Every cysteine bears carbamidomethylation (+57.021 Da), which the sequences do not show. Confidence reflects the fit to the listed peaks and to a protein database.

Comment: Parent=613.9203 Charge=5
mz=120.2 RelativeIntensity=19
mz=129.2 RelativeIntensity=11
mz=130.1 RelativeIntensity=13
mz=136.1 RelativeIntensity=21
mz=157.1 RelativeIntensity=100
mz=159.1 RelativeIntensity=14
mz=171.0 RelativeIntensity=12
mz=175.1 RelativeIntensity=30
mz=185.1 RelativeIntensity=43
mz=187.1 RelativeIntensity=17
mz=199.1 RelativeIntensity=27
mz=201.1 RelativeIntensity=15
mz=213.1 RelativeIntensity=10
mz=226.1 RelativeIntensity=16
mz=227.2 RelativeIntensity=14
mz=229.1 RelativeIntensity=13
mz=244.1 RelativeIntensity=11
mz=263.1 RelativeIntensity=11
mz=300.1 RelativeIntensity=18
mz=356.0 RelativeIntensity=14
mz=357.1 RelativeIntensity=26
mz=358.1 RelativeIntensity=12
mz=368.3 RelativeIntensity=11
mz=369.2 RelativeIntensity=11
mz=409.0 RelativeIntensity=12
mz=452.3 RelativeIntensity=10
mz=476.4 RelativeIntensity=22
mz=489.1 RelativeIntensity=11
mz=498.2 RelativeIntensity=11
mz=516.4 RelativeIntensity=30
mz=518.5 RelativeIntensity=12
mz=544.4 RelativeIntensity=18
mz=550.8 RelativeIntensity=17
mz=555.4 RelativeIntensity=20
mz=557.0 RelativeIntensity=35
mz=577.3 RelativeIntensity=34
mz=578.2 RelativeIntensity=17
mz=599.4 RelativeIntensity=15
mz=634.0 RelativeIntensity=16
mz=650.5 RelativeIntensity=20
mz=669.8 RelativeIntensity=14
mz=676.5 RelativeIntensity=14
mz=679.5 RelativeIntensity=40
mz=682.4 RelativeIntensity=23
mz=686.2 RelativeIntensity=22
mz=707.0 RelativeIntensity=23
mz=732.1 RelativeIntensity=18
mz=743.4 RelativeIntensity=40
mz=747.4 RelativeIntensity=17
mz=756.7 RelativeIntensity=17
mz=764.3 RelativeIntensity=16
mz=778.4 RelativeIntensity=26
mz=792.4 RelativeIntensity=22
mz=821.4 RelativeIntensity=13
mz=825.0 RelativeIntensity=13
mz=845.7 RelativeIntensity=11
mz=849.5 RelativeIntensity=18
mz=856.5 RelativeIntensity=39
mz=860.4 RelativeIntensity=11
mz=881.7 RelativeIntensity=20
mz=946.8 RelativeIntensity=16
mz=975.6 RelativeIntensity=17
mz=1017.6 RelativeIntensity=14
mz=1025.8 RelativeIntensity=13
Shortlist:
1. SREIYEAPGAMVLITAHTELEHVTLER	good, 90%
Molecular formula: C134H217N37O43S
Monoisotopic mass: 3064.5652 Da
Bonds covered: 8 of 26
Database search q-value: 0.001
Protein match: Argininosuccinate synthase (argG, A0QYS6)
Protein positions: 268-294
Organism: Mycolicibacterium smegmatis
Precursor neutral mass: 3064.565 Da
Order not fixed by the main ion series: S1-R2, I4-E6, P8-V12, I14-V23, T24-E26
Ions assigned: 175.1 is y1, 518.5 is y4, 825.0 is y14^2, 881.7 is y15^2, 244.1 is b2, 187.1 is b3^2, 778.4 is b6, 849.5 is b7, 157.1 is y1-H2O, 599.4 is y5-H2O, 226.1 is b2-H2O, 136.1 is imm(Y)

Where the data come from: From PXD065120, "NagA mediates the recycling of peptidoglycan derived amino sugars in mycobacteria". The sample material stems from Mycolicibacterium smegmatis. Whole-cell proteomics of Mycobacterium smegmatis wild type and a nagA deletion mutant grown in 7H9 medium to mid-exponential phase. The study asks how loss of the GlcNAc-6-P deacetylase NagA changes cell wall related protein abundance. The sample: material: whole cells; medium: Middlebrook 7H9; time: mid-exponential phase (OD600 0.8); genotype: wild type. enzyme=trypsin. The mass spectrometer used for acquisition was Orbitrap Fusion. Low-resolution MS/MS; allow 0.5 m/z on fragment masses.